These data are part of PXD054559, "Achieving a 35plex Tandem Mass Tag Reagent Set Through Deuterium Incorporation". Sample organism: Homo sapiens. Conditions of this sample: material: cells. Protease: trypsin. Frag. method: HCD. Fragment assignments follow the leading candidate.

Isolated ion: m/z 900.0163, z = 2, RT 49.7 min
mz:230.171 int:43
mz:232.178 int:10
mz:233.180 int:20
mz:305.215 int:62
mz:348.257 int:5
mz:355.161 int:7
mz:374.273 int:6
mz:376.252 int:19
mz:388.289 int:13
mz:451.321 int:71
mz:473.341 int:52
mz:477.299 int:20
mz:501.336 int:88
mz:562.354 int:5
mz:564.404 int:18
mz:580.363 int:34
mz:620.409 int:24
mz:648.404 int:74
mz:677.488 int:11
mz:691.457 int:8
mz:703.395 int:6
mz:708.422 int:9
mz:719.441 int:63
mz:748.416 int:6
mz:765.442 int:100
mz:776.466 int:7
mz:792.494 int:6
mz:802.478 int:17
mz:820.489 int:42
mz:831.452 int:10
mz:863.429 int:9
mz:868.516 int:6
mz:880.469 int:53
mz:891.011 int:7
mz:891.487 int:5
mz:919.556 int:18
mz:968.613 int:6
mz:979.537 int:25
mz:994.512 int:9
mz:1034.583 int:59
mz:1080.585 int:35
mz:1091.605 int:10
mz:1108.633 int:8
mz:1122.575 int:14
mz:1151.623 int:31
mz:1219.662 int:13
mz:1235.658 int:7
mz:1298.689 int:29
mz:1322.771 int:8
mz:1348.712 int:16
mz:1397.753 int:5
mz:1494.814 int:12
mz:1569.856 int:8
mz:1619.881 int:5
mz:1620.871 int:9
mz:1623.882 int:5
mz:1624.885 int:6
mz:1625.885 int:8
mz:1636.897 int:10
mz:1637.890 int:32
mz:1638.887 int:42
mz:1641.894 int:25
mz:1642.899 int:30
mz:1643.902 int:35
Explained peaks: 451.321 [y1]; 580.363 [y2]; 708.422 [y3]; 765.442 [y4]; 880.469 [y5]; 979.537 [y6]; 1080.585 [y7]; 1151.623 [y8]; 1298.689 [y9]; 1397.753 [y10]; 501.336 [b2]; 648.404 [b3]; 719.441 [b4]; 820.489 [b5]; 919.556 [b6]; 1034.583 [b7]; 1091.605 [b8]; 1219.662 [b9]; 1348.712 [b10]; 562.354 [y2-H2O]; 748.416 [y4-NH3]; 802.478 [b5-H2O]; 374.273 [a1]; 473.341 [a2]; 620.409 [a3]; 792.494 [a5]; 891.011 [precursor-H2O^2]; 305.215 [tag ion]
Peptide: [+304.2071]-PVFATVDGQEK[+304.2071] [99%]
Modifications: a TMTpro tag on the N-terminus and a TMTpro tag on K11 | Molecular formula: C69[13C]14H133N15[15N]4O24 | Theoretical neutral mass: 1798.0122 Da | Precursor mass error: +3.3 ppm | Intensity explained: 66% | From protein: Mitochondrial-processing peptidase subunit alpha (PMPCA, Q10713) | Taxon: Homo sapiens